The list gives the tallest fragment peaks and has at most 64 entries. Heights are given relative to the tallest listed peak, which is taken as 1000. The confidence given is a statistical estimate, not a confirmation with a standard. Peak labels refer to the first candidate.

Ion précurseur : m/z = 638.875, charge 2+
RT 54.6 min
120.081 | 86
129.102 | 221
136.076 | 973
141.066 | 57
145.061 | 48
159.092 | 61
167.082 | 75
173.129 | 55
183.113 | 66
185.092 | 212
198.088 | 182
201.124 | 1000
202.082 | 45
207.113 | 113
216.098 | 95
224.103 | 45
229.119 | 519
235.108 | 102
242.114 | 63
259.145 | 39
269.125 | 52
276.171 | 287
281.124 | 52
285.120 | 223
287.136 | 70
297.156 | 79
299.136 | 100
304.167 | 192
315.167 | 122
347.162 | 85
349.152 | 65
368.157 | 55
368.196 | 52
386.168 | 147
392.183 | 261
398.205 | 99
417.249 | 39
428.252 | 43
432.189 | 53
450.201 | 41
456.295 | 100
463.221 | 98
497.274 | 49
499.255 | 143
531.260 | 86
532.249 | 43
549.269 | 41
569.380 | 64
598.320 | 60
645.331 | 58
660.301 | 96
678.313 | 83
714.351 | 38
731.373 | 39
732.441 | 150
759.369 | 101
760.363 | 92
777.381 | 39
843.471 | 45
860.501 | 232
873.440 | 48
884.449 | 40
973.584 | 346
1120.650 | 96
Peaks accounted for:
mz,ion
456.295,y4
569.380,y5 +L
732.441,y6 +Y
860.501,y7 +Q
973.584,y8 +L
1120.650,y9 +F
304.167,b2 +(+57.02)-VF
417.249,b3 +L
843.471,y7-NH3
129.102,a1
276.171,a2
120.081,immonium F
136.076,immonium Y
Likeliest peptide: (+57.02)-VFLQYLPAIR, 0.80; other, 0.20

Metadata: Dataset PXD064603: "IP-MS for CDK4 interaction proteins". This one is from Homo sapiens. The sample: strain: HEK-293T; material: cells; genotype: Flag-CDK4 overexpression; treatment: anti-Flag immunoprecipitation; time: 48 h after transfection; extract: Flag M2-agarose pull-down, SDS-PAGE. Enzyme used for proteolysis: trypsin. Which instrument and fragmentation? Orbitrap Fusion Lumos and HCD.